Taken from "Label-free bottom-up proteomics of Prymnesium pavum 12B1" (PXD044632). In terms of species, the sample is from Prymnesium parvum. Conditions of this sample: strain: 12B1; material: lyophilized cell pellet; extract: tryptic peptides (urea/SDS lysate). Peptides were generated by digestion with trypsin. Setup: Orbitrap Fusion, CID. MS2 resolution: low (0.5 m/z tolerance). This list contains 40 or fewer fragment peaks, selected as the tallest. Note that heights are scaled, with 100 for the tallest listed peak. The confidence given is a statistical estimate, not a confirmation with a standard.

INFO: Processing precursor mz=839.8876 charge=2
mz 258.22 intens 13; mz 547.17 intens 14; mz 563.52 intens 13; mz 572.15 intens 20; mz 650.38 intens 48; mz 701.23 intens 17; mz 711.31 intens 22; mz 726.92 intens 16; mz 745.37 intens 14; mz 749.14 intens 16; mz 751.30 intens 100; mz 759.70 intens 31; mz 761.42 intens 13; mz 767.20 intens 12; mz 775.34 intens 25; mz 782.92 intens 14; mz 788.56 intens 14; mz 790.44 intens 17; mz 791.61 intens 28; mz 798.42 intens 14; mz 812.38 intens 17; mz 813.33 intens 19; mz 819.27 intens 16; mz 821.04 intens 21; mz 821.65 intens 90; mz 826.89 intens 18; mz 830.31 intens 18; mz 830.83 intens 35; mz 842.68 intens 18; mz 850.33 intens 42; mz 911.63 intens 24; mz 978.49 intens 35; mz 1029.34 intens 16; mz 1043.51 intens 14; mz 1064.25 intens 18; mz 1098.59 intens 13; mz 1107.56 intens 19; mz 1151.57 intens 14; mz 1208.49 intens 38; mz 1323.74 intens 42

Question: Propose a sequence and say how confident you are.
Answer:
1) NAGLDTEGAVTSSEEAK | very high

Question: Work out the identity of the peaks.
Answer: {"b6": 572.15, "y6": 650.38, "b7": 701.23, "y7": 751.30, "y16 2+": 782.92, "b9-NH3": 812.38, "prec-H2O 2+": 830.83, "y8": 850.33, "y10": 978.49, "b11": 1029.34, "b12-H2O": 1098.59, "y11": 1107.56, "y12": 1208.49, "y13": 1323.74}

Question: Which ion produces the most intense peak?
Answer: The ion y7 accounts for m/z 751.30: the last 7 residues (TSSEEAK), charge 1+.

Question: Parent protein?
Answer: Uncharacterized protein (AB1Y20_013937, A0AB34IFW1), residues 123 to 139.

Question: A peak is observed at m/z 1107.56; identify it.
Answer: What appears at m/z 1107.56 is y11, namely the last 11 residues (EGAVTSSEEAK), charge 1+.

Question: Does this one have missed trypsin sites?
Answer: No, none.